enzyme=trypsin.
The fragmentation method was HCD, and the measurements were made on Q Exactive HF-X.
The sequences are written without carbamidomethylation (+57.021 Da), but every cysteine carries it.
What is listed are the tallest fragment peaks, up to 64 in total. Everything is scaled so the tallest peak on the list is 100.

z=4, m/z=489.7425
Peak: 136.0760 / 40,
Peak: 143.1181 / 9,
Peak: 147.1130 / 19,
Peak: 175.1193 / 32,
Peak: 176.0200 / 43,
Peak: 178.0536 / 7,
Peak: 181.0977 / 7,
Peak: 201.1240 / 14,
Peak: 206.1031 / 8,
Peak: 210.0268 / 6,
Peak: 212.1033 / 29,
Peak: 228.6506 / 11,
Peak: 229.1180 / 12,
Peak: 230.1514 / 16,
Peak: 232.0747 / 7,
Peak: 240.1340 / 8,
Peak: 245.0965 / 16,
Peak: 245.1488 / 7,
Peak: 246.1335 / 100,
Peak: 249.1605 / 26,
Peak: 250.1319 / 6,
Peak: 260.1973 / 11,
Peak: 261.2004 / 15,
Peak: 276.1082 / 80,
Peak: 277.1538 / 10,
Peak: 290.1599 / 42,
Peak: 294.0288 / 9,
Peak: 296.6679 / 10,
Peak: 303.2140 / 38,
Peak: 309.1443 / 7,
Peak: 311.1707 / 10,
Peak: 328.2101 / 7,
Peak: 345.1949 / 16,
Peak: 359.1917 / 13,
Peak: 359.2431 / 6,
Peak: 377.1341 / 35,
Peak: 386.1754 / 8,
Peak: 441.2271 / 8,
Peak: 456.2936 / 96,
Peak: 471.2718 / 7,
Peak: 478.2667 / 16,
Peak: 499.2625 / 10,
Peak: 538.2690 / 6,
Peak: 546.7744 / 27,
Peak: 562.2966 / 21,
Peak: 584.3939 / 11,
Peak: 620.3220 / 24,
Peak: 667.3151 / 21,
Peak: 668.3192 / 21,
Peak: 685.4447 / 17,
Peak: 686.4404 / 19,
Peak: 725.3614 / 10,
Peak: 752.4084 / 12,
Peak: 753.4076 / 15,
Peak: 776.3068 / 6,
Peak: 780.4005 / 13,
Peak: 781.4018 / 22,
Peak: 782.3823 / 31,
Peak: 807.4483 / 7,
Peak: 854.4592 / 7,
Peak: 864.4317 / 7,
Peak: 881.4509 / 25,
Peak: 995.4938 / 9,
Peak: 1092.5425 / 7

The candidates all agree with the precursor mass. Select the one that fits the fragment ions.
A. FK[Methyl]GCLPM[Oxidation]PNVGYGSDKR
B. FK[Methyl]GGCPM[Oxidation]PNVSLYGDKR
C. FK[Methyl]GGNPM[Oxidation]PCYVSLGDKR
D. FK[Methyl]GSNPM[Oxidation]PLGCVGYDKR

A fits best.

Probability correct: 99%
Fragment ions: imm. Y = 136.0760; y1 = 175.1193; y2 = 303.2140; internal PNV = 311.1707; b6^2 = 359.1917; y8^2 = 441.2271; y10-NH3^2 = 538.2690; y10^2 = 546.7744; y5 = 562.2966; b5 = 620.3220; y6 = 725.3614; y7 = 782.3823; y8-NH3 = 864.4317; y8 = 881.4509; y9 = 995.4938; y10 = 1092.5425